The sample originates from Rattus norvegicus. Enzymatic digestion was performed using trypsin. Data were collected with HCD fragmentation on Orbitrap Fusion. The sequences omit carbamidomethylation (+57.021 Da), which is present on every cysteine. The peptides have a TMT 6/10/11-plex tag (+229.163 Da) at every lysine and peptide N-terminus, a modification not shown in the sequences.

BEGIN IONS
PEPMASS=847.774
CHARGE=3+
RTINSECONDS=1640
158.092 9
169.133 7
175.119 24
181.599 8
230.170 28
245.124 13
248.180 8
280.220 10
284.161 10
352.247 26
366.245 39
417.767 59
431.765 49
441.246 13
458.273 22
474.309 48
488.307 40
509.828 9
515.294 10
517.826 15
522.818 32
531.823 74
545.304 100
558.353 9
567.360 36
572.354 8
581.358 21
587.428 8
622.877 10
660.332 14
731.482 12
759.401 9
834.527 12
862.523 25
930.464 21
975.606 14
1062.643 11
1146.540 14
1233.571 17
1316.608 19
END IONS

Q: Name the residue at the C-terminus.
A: Arginine [R].

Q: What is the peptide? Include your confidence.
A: KGSMISVM[Oxidation]SSEGNVDSPVSR
P(correct): 0.99
Not ruled out: nothing close

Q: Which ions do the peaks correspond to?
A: y1 at 175.119 | y4 at 458.273 | y5 at 545.304 | y6 at 660.332 | y7 at 759.401 | y9 at 930.464 | y11 at 1146.540 | y12 at 1233.571 | b1 at 587.428 | b3 at 731.482 | b3^2 at 366.245 | b4 at 862.523 | b4^2 at 431.765 | b5 at 975.606 | b5^2 at 488.307 | b6 at 1062.643 | b6^2 at 531.823 | b7^2 at 581.358 | y1-NH3 at 158.092 | y2-NH3 at 245.124 | y4-NH3 at 441.246 | y13-CH4SO at 1316.608 | b6-H2O^2 at 522.818 | b7-H2O^2 at 572.354 | a4 at 834.527 | int(SPV) at 284.161 | cleaved tag at 230.170

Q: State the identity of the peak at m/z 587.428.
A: Ion b1 is the peak at m/z 587.428: the first residue (K), charge 1+.